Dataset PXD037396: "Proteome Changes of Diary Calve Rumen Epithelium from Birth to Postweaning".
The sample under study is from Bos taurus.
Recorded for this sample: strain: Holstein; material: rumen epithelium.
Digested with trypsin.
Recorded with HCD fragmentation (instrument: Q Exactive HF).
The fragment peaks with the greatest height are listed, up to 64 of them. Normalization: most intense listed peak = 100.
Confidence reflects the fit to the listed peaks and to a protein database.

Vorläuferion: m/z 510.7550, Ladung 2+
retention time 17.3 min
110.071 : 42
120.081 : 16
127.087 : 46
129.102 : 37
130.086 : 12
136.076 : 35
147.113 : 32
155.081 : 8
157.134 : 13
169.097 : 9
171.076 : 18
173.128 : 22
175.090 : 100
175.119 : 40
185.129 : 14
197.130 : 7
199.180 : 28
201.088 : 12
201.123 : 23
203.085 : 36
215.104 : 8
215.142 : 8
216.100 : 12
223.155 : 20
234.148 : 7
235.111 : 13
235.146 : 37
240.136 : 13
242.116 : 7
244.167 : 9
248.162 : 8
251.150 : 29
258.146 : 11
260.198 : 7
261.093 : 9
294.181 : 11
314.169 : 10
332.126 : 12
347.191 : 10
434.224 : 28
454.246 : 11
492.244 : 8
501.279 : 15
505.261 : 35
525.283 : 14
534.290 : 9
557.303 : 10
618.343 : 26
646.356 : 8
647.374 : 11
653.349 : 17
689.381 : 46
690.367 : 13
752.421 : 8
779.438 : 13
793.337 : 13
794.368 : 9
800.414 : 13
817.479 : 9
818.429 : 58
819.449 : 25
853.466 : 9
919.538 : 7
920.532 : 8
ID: AMEALASAEK
Match probability: 99%
Molecular formula: C42H73N11O16S; Monoisotopic mass: 1019.4957 Da; Mass error: -0.3 ppm; Intensity explained: 38%; Bond coverage: 7 of 9; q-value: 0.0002; Protein match: Ribosome binding protein 1 (RRBP1, F1MDC1); Protein's organism: Bos taurus
Assignments: y1-H2O = 129.102, y1-NH3 = 130.086, y1 = 147.113, a2 = 175.090, b2 = 203.085, y2-H2O = 258.146, internal EAL = 314.169, b3 = 332.126, y3 = 347.191, y4 = 434.224, y5 = 505.261, y6 = 618.343, y7 = 689.381, y8-H2O = 800.414, y8 = 818.429